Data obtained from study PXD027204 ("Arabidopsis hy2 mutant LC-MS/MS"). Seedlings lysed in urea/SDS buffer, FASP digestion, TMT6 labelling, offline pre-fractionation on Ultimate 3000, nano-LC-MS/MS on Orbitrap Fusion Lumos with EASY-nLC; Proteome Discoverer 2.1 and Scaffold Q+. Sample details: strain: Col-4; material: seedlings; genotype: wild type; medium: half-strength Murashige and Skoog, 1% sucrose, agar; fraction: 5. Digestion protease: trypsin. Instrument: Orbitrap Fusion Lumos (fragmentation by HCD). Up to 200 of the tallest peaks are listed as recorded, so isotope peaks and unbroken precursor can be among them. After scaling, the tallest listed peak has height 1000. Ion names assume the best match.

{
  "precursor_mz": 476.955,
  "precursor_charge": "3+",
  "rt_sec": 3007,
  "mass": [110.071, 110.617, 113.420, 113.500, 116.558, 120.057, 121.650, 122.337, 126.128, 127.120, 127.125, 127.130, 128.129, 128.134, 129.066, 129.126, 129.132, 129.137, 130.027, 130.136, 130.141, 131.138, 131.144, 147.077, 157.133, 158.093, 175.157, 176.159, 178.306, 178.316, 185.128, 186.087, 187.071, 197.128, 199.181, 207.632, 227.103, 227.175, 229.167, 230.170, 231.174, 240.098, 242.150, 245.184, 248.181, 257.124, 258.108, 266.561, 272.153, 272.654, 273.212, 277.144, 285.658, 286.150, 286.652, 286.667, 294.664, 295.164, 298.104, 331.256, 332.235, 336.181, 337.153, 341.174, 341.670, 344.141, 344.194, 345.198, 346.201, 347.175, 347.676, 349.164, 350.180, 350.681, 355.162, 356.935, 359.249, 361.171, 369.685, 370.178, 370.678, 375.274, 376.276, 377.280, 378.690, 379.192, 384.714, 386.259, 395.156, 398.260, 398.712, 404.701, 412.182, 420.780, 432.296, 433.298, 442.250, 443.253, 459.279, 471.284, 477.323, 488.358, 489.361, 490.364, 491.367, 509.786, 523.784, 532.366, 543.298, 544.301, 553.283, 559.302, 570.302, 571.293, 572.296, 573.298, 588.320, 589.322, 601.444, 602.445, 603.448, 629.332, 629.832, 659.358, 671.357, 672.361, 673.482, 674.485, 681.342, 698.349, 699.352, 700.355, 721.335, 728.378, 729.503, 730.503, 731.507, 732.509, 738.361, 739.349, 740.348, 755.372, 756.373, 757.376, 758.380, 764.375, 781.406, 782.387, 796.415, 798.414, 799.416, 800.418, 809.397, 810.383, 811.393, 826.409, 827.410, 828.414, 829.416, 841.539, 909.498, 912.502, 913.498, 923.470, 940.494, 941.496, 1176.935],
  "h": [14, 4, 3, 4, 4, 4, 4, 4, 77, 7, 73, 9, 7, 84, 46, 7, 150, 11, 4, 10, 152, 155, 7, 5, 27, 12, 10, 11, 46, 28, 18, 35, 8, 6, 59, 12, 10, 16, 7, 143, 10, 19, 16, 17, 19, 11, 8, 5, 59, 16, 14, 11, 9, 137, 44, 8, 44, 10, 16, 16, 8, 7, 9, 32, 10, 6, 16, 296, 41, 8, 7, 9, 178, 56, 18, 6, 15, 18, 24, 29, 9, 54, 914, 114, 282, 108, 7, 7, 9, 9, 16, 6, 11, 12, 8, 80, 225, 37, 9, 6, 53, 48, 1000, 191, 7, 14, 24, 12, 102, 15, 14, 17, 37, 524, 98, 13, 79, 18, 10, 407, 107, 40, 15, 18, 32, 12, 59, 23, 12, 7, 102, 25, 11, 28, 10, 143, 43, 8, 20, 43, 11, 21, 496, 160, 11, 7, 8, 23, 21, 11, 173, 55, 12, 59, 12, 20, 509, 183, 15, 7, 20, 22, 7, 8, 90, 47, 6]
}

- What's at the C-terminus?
  K (lysine).

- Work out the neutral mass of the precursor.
  In daltons, 1427.843, from (m/z − 1.00728) × 3.

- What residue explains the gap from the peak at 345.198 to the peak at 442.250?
  Observed difference: 97.052. Matching residue: proline (P). Residue mass: 97.053.

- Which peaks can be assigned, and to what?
  y1 at 376.276, y2 at 489.361, y2^2 at 245.184, y3 at 602.445, y4 at 673.482, y5 at 730.503, b1 at 345.198, b2 at 442.250, b3 at 571.293, b4 at 699.352, b5 at 756.373, b6 at 827.410, b7 at 940.494, y1-NH3 at 359.249, y6-NH3 at 841.539, b3-H2O at 553.283, b4-H2O at 681.342, b5-H2O at 738.361, b5-NH3 at 739.349, b6-H2O at 809.397, b6-NH3 at 810.383, b7-NH3 at 923.470, a3 at 543.298, a4 at 671.357, a5 at 728.378, a6 at 799.416, a7 at 912.502, GA internal at 129.066, AL-CO internal at 157.133, QG-CO internal at 158.093, AL internal at 185.128, QG internal at 186.087, LL-CO internal at 199.181, PE internal at 227.103, LL internal at 227.175, EQ-H2O internal at 240.098, GAL internal at 242.150, QGA internal at 257.124, EQ internal at 258.108, PEQ-H2O internal at 337.153, PEQ internal at 355.162, PEQG internal at 412.182, tag ion at 230.170, tag reporter at 126.128, tag reporter at 127.120, tag reporter at 127.125, tag reporter at 127.130, tag reporter at 128.129, tag reporter at 128.134, tag reporter at 129.126, tag reporter at 129.132, tag reporter at 129.137, tag reporter at 130.136, tag reporter at 130.141, tag reporter at 131.138, tag reporter at 131.144, tag ion 13C at 231.174, b1 13C at 346.201, y1 13C at 377.280, b2 13C at 443.253, y2 13C at 490.364, y2 13C2 at 491.367, a3 13C at 544.301, b3 13C at 572.296, b3 13C2 at 573.298, y3 13C at 603.448, a4 13C at 672.361, y4 13C at 674.485, b4 13C at 700.355, y5 13C at 731.507, y5 13C2 at 732.509, b5-NH3 13C at 740.348, b5 13C at 757.376, b5 13C2 at 758.380, a6 13C at 800.418, b6-NH3 13C at 811.393, b6 13C at 828.414, b6 13C2 at 829.416, a7 13C at 913.498, b7 13C at 941.496

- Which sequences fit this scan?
  (tmt)-DPEQGALLK(tmt)
Posterior probability: 99%

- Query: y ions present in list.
  y1, y2, y3, y4 and y5.